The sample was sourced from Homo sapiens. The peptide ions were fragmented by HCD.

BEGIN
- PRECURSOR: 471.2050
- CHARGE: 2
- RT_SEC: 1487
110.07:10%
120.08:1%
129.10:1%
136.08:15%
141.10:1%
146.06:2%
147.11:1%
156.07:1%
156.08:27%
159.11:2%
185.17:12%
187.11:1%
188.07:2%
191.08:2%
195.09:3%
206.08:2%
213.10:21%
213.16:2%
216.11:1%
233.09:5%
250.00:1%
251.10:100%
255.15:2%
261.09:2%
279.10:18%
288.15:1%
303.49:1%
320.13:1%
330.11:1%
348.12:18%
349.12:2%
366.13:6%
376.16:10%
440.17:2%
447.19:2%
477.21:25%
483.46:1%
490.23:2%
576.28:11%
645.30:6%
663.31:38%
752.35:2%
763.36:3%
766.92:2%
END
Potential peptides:
* DYSVTYGH (confidence 0.99)
Modifications: none
Mass error: +3.0 ppm
Explained intensity: 85%
Protein: Carboxypeptidase D (CPD, O75976)
Taxon: Homo sapiens
Peak labels:
- 110.07: immonium H
- 136.08: immonium Y
- 156.08: y1
- 159.11: internal SV-CO
- 187.11: internal SV
- 195.09: y2-H2O
- 213.10: y2
- 251.10: a2
- 261.09: b2-H2O
- 279.10: b2
- 348.12: b3-H2O
- 366.13: b3
- 376.16: y3
- 447.19: b4-H2O
- 477.21: y4
- 576.28: y5
- 645.30: y6-H2O
- 663.31: y6